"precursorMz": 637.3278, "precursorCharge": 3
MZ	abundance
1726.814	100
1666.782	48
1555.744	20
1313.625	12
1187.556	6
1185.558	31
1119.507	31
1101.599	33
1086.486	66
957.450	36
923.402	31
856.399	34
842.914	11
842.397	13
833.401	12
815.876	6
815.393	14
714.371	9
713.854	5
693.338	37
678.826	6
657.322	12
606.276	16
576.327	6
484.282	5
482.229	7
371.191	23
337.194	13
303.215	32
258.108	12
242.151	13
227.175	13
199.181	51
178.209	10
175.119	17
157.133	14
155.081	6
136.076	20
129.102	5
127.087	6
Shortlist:
1. IIQELQVETYGSMDKR (99%)
Modified residues: none
Calculated mass: 1908.9615 Da
Cleavages seen: 11 of 15
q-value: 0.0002
Fragment annotation: y_9 = 1086.486 | a_2 = 199.181 | y_14-NH3 = 1666.782 | y_6 = 693.338 | y_8 = 957.450 | y_7 = 856.399 | y_2 = 303.215 | y_10 = 1185.558 | IQE internal = 371.191 | Imm-Y = 136.076 | y_13 = 1555.744 | y_1 = 175.119 | y_14++ = 842.397 | b_2 = 227.175 | IQ internal = 242.151 | y_14-H2O++ = 833.401 | y_11++ = 657.322 | y_11 = 1313.625 | QE internal = 258.108 | b_4 = 484.282 | y_12++ = 713.854

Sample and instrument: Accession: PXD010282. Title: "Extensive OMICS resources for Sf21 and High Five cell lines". Species in the dataset: Spodoptera frugiperda and Trichoplusia ni. The sample: strain: High Five; material: cells; extract: tryptic peptides, high pH reversed-phase prefractionated; method: MaxQuant Andromeda peak list, HCD FTMS. Proteins were cut into peptides with trypsin. These are deconvoluted peaks, so an ion of higher charge, the precursor included, can appear at its 1+ m/z.